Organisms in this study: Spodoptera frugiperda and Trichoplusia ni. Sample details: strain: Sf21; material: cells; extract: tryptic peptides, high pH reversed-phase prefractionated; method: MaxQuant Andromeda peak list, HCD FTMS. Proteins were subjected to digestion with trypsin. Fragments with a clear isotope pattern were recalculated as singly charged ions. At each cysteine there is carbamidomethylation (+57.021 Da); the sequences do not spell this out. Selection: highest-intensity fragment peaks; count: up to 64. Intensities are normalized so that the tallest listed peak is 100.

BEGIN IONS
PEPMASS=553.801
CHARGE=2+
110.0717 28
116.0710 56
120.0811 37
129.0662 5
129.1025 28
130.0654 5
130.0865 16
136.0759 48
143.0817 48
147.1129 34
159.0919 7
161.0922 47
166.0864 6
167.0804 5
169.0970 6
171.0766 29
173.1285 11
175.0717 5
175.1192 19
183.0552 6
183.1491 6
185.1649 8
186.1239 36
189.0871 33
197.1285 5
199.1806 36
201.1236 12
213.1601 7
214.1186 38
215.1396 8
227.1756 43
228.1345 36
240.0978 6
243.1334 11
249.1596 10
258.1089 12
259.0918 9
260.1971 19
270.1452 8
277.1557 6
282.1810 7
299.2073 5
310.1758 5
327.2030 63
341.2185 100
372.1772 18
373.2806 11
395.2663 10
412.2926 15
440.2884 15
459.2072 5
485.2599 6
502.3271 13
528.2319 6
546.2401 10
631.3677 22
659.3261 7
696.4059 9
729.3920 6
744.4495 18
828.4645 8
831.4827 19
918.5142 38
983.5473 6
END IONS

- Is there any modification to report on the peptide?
  Modifications to report: none.

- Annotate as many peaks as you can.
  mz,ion
147.1129,y1
260.1971,y2
373.2806,y3
502.3271,y4
631.3677,y5
744.4495,y6
831.4827,y7
918.5142,y8
189.0871,b2
129.1025,y1-H2O
130.0865,y1-NH3
171.0766,b2-H2O
258.1089,b3-H2O
161.0922,a2
372.1772,int. LEE
459.2072,int. SLEE
485.2599,int. LEEL

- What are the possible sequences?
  {"STSSLEELLK": "almost certain"}

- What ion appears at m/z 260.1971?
  The peak at m/z 260.1971 is y2: the last 2 residues (LK), charge 1+.

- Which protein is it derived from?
  non-specific serine/threonine protein kinase (LOC118266392, A0A9R0D003, Spodoptera frugiperda), residues 52 to 61; the same sequence is also encoded elsewhere (other genes: 1).

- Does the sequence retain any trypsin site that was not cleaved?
  None were missed.

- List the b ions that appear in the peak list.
  b2.